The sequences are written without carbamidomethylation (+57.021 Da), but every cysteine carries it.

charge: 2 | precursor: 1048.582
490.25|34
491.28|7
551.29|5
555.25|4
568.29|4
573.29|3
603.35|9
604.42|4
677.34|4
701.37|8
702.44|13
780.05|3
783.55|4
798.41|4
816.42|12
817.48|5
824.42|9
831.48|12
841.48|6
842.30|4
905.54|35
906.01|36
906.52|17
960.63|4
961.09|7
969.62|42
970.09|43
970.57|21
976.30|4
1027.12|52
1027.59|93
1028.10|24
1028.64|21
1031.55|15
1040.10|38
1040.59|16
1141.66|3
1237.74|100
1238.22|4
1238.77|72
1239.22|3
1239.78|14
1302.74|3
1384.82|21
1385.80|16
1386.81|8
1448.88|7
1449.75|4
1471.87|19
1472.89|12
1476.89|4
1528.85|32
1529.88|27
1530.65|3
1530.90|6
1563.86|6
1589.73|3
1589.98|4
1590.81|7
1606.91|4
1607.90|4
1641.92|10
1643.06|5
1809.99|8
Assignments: 490.25: y4 | 603.35: y5 | 702.44: y6 | 831.48: y7 | 1027.59: y9 | 1237.74: y11 | 1384.82: y12 | 1471.87: y13 | 1528.85: y14 | 1641.92: y15 | 1809.99: y17 | 906.01: y17 2+ | 969.62: y18 2+ | 568.29: b5 | 1606.91: b15 | 960.63: y18-H2O 2+ | 551.29: b5-NH3 | 841.48: b8-H2O | 1476.89: b14-NH3 | 1589.98: b15-NH3 | 491.28: y4 13C | 604.42: y5 13C | 1385.80: y12 13C | 1472.89: y13 13C | 1529.88: y14 13C | 1607.90: b15 13C | 1643.06: y15 13C
Leading candidate: (+43.01)-DKPALGSFPLPVEVIPFAR (85%)
Theoretical neutral mass: 2095.1466 Da
Share of listed intensity explained: 52%
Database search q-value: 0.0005
Taxon: Acidithiobacillus caldus
Observed mass: 2095.149 Da
Stretches of unproven order: P3-A4, P9-L10, P11-V12, P16-R19

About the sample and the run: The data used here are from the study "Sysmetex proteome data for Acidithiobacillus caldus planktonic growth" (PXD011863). Source species: Acidithiobacillus caldus. Part of a biomining project studying planktonic and mineral-attached (biofilm) cells of acidophilic bacteria during chalcopyrite bioleaching, alone or in combinations and inoculation orders. This dataset holds proteomes of planktonic Acidithiobacillus caldus cells. The sample was digested using trypsin. Spectra were acquired on LTQ Orbitrap Elite. MS2 resolution: low (0.5 m/z tolerance).